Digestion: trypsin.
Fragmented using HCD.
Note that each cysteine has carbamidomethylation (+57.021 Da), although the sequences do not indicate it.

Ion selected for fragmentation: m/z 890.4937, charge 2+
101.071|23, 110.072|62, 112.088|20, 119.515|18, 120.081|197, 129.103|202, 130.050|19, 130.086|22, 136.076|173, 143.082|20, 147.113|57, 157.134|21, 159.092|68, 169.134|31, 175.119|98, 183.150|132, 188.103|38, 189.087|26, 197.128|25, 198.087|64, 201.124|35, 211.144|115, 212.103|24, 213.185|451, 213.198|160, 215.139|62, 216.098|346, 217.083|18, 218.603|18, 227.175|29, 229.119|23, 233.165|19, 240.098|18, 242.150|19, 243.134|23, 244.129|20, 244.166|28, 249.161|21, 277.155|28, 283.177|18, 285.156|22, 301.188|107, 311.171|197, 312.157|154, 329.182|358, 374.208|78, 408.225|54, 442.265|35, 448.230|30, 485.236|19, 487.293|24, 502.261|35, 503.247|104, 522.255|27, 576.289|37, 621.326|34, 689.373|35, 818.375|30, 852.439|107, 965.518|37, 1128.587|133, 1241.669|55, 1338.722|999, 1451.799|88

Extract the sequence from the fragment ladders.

From precursor m/z 890.4937 and charge 2+, the neutral mass comes to 1778.973 Da.

y series, read from the C-terminus, starting from water plus a proton (19.018):
y1 175.119: +156.101 = R
y3 448.230: +273.111 = tentatively C(+57.02) + L/I, or S + W, order unknown
y4 576.289: +128.059 = Q
y5 689.373: +113.084 = L/I
y6 852.439: +163.066 = Y
y7 965.518: +113.079 = L/I
y8 1128.587: +163.069 = Y
y9 1241.669: +113.082 = L/I
y10 1338.722: +97.053 = P
y11 1451.799: +113.077 = L/I
Delta (MH+ - last y): 328.18 = an unread stretch

Reading the b ions from the N-terminus, with a proton (1.007) as the start:
b2 216.098: +215.091 = tentatively N + T, or Q + S, order unknown
b3 329.182: +113.084 = L/I
b4 442.265: +113.083 = L/I

These singly charged ions give only part of the sequence: [gap 215.091]LLPLYLYLQ[gap 273.111]R. Read L as L or I.

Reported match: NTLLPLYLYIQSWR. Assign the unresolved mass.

- NT: calculated 215.091, observed 215.091
- SW: calculated 273.111, observed 273.111
Total: 1778.972 Da calculated, 1778.973 Da from the precursor.

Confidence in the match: 0.99
Fragment assignments:
101.07,Imm-Q
112.09,Imm-R-17
136.08,Imm-Y
159.09,Imm-W
175.12,y1
183.15,internal LP-28
188.10,a2
197.13,internal TL-18
198.09,b2-18
211.14,internal LP
215.14,internal TL
216.10,b2
227.18,internal LL
242.15,internal IQ
249.16,internal LY-28
277.16,internal LY
301.19,a3
311.17,b3-18
312.16,b3-17
329.18,b3
374.21,internal PLY
442.27,b4
448.23,y3
487.29,internal LPLY
576.29,y4
689.37,y5
852.44,y6
965.52,y7
1128.59,y8
1241.67,y9
1338.72,y10
1451.80,y11